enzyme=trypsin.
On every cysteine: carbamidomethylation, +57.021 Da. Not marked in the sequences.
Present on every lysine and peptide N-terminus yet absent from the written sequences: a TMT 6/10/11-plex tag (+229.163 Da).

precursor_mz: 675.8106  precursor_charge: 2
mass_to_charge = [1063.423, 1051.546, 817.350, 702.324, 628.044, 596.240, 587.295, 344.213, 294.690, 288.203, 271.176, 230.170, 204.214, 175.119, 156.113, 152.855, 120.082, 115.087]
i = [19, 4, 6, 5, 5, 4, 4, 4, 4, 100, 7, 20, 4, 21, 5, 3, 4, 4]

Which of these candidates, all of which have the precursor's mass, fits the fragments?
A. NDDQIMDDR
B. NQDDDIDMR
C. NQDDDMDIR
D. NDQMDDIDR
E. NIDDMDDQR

Option C. Matching b and y ions: 3 for A, 5 for B, 7 for C, 3 for D and 2 for E.

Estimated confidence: secure
Ions assigned: 175.119 -> y1, 230.170 -> whole tag, 271.176 -> y2-NH3, 288.203 -> y2, 344.213 -> b1, 587.295 -> b3, 702.324 -> b4, 817.350 -> b5, 1063.423 -> b7